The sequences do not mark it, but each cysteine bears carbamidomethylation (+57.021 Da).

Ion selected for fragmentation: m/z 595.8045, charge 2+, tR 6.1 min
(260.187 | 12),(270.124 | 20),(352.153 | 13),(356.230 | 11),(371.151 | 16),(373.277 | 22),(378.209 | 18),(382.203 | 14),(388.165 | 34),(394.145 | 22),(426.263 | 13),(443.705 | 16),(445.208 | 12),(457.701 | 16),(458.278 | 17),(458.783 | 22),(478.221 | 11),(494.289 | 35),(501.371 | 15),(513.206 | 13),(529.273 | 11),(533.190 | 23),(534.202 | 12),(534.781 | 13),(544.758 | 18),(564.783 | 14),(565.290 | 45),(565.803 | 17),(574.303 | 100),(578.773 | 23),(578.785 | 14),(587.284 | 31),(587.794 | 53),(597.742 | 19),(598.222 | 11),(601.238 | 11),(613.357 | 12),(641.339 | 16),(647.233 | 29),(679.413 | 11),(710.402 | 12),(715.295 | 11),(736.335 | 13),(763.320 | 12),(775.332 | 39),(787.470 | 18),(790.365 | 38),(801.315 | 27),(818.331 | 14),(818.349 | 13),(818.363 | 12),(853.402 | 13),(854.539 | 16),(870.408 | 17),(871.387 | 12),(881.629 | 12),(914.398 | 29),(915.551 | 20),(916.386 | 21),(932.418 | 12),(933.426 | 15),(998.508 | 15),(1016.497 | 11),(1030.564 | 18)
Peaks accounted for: y3 at 373.28, b7-NH3²⁺ at 457.70, y7²⁺ at 458.28, b4 at 533.19, prec-NH3²⁺ at 587.28, b5 at 647.23, y6 at 787.47, b6-NH3 at 801.32, b6 at 818.35, b7-NH3 at 914.40, y7 at 915.55, y8 at 1030.56
Putative IDs:
- CDKENK(+43.01)ILK (low, 50%)
- CDKENKILK(+43.01) (low, 40%)
The doubt is over which residue is modified.

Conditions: Conditions of this sample: organism: Macaca fascicularis; material: sperm. The protease used was trypsin. What were the spectra measured on? timsTOF Pro.